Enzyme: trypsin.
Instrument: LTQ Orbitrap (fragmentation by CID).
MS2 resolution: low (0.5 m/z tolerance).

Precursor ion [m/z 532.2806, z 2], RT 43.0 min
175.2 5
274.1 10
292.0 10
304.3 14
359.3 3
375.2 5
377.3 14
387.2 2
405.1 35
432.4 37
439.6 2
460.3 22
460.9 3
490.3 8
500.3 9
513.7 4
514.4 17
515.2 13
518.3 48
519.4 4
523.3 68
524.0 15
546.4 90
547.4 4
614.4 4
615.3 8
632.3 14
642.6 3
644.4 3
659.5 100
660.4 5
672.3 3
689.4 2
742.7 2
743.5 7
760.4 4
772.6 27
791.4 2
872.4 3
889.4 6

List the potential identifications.
GSFIINGAER
P(correct): 99%

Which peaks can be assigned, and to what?
y_6 659.5; y_5 546.4; precursor-H2O++ 523.3; b_5 518.3; y_4 432.4; b_4 405.1; y_7 772.6; y_8++ 460.3; a_4 377.3; b_6 632.3; y_2 304.3; b_3 292.0; b_3-H2O 274.1; b_5-H2O 500.3; b_6-NH3 615.3; b_8-NH3 743.5; b_9 889.4; y_3 375.2; y_6 iso1 660.4; y_1 175.2; y_5 iso1 547.4; b_5 iso1 519.4; b_8 760.4; b_6-H2O 614.4; b_7-NH3 672.3; b_9-NH3 872.4; b_4-H2O 387.2; b_7 689.4

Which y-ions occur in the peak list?
y1, y2, y3, y4, y5, y6, y7 and y8.